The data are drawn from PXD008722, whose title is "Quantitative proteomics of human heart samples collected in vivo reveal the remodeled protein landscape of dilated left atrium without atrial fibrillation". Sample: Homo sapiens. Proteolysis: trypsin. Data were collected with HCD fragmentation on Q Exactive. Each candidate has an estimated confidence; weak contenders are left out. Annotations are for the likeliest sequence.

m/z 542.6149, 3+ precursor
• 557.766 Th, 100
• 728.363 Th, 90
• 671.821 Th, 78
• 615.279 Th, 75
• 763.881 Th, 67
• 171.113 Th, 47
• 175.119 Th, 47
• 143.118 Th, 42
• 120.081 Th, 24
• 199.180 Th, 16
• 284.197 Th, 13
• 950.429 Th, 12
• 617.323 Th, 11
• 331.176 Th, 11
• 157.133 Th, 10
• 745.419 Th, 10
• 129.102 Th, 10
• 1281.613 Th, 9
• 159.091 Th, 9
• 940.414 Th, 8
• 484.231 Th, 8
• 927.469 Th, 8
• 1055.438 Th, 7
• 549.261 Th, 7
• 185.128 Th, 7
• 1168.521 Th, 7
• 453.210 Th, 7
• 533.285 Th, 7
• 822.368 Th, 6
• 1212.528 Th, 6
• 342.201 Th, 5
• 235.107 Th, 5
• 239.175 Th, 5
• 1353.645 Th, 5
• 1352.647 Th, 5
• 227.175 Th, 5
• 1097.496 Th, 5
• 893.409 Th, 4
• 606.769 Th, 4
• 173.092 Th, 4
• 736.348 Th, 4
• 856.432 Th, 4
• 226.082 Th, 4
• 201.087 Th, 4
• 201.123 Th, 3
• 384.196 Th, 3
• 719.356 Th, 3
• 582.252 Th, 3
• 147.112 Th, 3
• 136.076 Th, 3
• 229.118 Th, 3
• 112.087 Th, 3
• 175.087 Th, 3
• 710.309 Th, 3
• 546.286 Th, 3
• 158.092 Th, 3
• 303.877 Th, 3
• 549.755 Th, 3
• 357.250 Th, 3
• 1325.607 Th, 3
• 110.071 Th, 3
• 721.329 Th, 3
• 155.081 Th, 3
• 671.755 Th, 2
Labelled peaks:
  557.766 y9^2
  728.363 y12^2
  671.821 y11^2
  615.279 y10^2
  763.881 y13^2
  171.113 b2
  175.119 y1
  143.118 a2
  120.081 immonium F
  199.180 internal-LL-CO
  284.197 b3
  950.429 y8-NH3
  157.133 internal-AL-CO
  484.231 y8^2
  185.128 internal-AL
  453.210 y3
  822.368 y6-NH3
  1212.528 y10-NH3
  342.201 internal-LLD
  227.175 internal-LL
  1097.496 y9-NH3
  893.409 y7-NH3
  606.769 y10-NH3^2
  173.092 internal-AT
  201.123 internal-LD-CO
  719.356 y12-H2O^2
  582.252 y4
  136.076 immonium Y
  229.118 internal-LD
  112.087 immonium R-NH3
  158.092 y1-NH3
  1325.607 y11-NH3
  721.329 y5-NH3
  155.081 internal-AT-H2O
Candidate: VALLDFGATREYDR
Confidence: 99%
Mods: none
Formula: C72H112N20O23
Mass error: +1.2 ppm
Matched intensity: 81%
Backbone bonds with an ion: 9 of 13
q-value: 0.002
Protein: Atypical kinase COQ8A, mitochondrial (COQ8A, Q8NI60)
Protein positions: 503-516
Organism: Homo sapiens
Neutral mass: 1624.823 Da
Stretches of unproven order: G7-R10, Y12-D13